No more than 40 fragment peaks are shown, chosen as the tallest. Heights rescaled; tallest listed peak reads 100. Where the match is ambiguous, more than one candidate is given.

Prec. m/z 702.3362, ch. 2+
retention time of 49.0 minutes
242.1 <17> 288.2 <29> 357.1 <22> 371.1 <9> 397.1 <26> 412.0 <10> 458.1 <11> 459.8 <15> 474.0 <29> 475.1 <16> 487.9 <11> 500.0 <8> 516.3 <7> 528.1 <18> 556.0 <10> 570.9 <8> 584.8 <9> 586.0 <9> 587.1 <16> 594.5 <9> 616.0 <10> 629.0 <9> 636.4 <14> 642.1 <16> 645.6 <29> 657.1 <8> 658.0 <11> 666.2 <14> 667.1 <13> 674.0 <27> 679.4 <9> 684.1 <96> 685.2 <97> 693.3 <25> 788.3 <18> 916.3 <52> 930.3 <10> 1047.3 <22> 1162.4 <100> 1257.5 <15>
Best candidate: IQDMGANSIC[Nethylmaleimide]VK (almost certain)
Mass error: -0.4 ppm; Backbone bonds with an ion: 9 of 11; Residues the ladder does not order: G5-A6, C10-V11
Matched peaks:
| m/z | ion |
|---|---|
| 242.1 | b2 |
| 357.1 | b3 |
| 474.0 | y3 |
| 487.9 | b4 |
| 528.1 | b5-NH3 |
| 587.1 | y4 |
| 616.0 | b6 |
| 645.6 | y11++ |
| 657.1 | y5-NH3 |
| 674.0 | y5 |
| 693.3 | p-H2O++ |
| 788.3 | y6 |
| 916.3 | y8 |
| 930.3 | b9 |
| 1047.3 | y9 |
| 1162.4 | y10 |
| 1257.5 | b11 |

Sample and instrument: Peptides were generated by digestion with trypsin. Recorded with CID fragmentation (instrument: Orbitrap Fusion Lumos). Expect fragment mass errors of up to 0.5 m/z.